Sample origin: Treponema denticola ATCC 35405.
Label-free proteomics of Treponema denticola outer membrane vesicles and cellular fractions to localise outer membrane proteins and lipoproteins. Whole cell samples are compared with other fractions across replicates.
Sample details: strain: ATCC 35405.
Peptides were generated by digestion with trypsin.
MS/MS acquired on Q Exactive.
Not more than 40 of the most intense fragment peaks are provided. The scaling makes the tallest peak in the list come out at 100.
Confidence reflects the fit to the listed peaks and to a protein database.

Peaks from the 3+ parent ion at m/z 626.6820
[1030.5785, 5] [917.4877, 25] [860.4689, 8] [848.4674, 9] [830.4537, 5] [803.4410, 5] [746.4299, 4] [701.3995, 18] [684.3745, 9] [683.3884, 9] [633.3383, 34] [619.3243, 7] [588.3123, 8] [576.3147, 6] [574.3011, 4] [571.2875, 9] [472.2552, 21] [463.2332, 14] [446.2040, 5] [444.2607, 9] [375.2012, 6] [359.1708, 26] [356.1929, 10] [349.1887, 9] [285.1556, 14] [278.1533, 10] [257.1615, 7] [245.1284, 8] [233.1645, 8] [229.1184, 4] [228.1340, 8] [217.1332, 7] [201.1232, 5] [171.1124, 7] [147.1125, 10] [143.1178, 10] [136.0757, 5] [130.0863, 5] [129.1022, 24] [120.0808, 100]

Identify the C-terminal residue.
Lysine (K).

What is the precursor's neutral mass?
1877.024 Da, from (m/z − 1.00728) × 3.

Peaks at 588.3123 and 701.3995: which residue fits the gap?
A gap of 113.0872 fits leucine or isoleucine (L/I), residue mass 113.0841.

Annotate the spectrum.
120.0808 [immonium F], 129.1022 [y1-H2O], 130.0863 [y1-NH3], 143.1178 [internal LG-CO], 147.1125 [y1], 171.1124 [internal LG], 217.1332 [internal PF-CO], 228.1340 [internal NL], 245.1284 [internal PF], 278.1533 [y2], 285.1556 [internal GLN], 349.1887 [y3], 356.1929 [internal GLNA], 359.1708 [internal PFN], 375.2012 [internal FNL], 446.2040 [y4-NH3], 463.2332 [y4], 472.2552 [internal PFNL], 571.2875 [b5-NH3], 576.3147 [y5], 588.3123 [b5], 619.3243 [internal PFNLF], 633.3383 [y6], 683.3884 [b6-H2O], 684.3745 [b6-NH3], 701.3995 [b6], 746.4299 [y7], 803.4410 [y8], 830.4537 [b7-H2O], 848.4674 [b7], 860.4689 [y9], 917.4877 [y10], 1030.5785 [y11]

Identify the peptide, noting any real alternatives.
KTPFNLFLGGGLGLNAMK
ID confidence: very strong, 99%

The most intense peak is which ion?
The ion immonium F gives the peak at m/z 120.0808; it corresponds to the immonium ion of phenylalanine.

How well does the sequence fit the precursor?
Theory gives m/z 626.6817; the error is then +0.4 ppm.

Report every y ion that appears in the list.
y1, y2, y3, y4, y5, y6, y7, y8, y9, y10 and y11.

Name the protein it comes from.
Outer membrane protein beta-barrel domain-containing protein (TDE_2673, Q73JA2), residues 126 to 143.